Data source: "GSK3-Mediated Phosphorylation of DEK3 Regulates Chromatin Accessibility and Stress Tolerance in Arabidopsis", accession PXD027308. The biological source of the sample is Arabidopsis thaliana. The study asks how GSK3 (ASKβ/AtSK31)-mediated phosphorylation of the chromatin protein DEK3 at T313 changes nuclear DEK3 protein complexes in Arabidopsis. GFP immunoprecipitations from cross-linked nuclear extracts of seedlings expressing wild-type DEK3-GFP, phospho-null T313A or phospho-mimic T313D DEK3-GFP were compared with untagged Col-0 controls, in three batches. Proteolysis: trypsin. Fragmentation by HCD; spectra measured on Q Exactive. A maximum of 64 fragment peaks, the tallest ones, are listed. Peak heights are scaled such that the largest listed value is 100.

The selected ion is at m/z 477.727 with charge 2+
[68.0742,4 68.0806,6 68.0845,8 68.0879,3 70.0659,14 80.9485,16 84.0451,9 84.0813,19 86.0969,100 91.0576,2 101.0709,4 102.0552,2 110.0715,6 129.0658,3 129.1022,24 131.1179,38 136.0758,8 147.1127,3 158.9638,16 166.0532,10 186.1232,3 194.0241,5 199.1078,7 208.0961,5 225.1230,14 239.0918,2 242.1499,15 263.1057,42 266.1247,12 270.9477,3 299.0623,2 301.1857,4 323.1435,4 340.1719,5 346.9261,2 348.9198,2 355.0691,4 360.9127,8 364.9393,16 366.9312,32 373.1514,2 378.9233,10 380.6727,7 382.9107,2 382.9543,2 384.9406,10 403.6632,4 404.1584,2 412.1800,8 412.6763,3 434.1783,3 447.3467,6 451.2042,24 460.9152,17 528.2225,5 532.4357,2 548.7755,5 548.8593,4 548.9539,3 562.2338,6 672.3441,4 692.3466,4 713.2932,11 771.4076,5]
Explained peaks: 70.0659 is imm. P; 84.0451 is imm. Q-NH3; 86.0969 is imm. L/I; 101.0709 is imm. Q; 102.0552 is y1-CH4SO+; 110.0715 is imm. H; 166.0532 is y1+; 199.1078 is y2-CH4SO+; 225.1230 is b2-NH3+; 242.1499 is b2+; 263.1057 is y2+; 323.1435 is int GQH; 373.1514 is y3-H2O+; 451.2042 is int QGQH; 528.2225 is y4+; 692.3466 is b6+
Peptide: LQGQHQPM[+15.9949], good
Modifications: oxidation on M8
Calculated monoisotopic mass: 953.4389 Da
Share of listed intensity explained: 42%
Order not shown by the fragments: L1-Q2, G3-Q4, H5-Q6